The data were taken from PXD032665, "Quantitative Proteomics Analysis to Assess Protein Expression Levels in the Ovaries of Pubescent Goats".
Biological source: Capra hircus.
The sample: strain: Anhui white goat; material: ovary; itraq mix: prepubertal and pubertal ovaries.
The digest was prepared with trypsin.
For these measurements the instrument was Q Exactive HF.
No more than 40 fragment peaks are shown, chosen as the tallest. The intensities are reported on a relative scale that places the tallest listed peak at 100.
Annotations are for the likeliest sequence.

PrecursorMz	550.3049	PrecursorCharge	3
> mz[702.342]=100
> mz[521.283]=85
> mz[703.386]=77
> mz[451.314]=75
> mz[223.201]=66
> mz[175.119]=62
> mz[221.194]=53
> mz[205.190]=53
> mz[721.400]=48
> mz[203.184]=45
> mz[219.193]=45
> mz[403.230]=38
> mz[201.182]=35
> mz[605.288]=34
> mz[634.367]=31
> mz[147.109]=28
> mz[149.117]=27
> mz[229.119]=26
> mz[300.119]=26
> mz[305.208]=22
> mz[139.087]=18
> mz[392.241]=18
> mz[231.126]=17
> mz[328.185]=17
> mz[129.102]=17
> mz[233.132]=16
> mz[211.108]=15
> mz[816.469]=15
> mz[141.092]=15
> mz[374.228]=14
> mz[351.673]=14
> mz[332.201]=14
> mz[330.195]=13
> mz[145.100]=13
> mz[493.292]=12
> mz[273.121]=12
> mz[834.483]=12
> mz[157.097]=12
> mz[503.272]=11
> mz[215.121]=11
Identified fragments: {"175.119": "y1 +R", "403.230": "y3 +ID", "605.288": "y5 +SD", "702.342": "y6 +P", "351.673": "y6^2", "392.241": "b1 +(itraq8)-S", "521.283": "b2 +E", "634.367": "b3 +I", "721.400": "b4 +S", "834.483": "b5 +L", "273.121": "y2-NH3", "503.272": "b2-H2O", "703.386": "b4-H2O", "816.469": "b5-H2O", "493.292": "a2", "229.119": "int. DI", "300.119": "int. PSD"}
Hits:
* (itraq8)-SEISLLPSDIDR (99%)
Mods: an iTRAQ 8-plex tag on the N-terminus | Molecular formula: C64[13C]7H121N18[15N]O25 | Monoisotopic mass: 1647.8986 Da | Backbone bonds with an ion: 9 of 11 | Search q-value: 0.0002 | Observed mass: 1647.893 Da | Order not fixed by the main ion series: S8-D9, I10-D11